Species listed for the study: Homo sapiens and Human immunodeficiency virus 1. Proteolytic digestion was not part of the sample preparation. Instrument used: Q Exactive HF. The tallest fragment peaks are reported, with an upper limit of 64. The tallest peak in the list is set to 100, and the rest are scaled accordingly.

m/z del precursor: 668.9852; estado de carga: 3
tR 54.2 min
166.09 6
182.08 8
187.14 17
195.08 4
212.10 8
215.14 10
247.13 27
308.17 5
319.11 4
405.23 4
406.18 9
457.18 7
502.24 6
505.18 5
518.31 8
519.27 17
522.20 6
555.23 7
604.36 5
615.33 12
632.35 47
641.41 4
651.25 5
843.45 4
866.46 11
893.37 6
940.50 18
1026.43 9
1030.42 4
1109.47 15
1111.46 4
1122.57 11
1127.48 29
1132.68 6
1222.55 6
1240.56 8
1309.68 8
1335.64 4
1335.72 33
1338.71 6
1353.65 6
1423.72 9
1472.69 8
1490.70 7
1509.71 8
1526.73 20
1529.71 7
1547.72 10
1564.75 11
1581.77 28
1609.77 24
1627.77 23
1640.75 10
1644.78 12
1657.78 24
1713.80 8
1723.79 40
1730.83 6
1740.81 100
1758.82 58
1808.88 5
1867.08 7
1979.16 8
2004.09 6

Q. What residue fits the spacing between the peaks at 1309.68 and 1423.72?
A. Gap of 114.04 observed, consistent with residue mass 114.04 for asparagine (N).

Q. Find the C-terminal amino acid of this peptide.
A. Aspartate, written D.

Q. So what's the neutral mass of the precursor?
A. (m/z − 1.00728) × 3 = 2003.934 Da.

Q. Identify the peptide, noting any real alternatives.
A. NPGHLLPHKWENCMTID (prob. 99%)

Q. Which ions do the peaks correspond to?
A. 1740.81 [b15-H2O], 1758.82 [b15], 632.35 [b6], 1581.77 [y13-H2O], 247.13 [y2], 1657.78 [b14], 1526.73 [b13], 187.14 [internal-TI-CO], 519.27 [b5], 615.33 [b6-NH3], 866.46 [b8], 215.14 [internal-TI], 1640.75 [b14-NH3], 1423.72 [b12], 406.18 [b4], 1509.71 [b13-NH3], 1309.68 [b11], 518.31 [internal-PGHLL], 212.10 [b2], 502.24 [b5-NH3], 1730.83 [a15], 604.36 [a6], 308.17 [internal-GHL], 405.23 [internal-PGHL], 195.08 [b2-NH3]

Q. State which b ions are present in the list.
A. b2, b4, b5, b6, b8, b11, b12, b13, b14 and b15.

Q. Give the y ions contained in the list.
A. y2.

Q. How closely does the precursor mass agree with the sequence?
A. Calculated m/z 668.9855 implies an error of -0.4 ppm.

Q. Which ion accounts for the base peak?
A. Peak m/z 1740.81 -> b15-H2O: the first 15 residues (NPGHLLPHKWENCMT), charge 1+ after loss of water.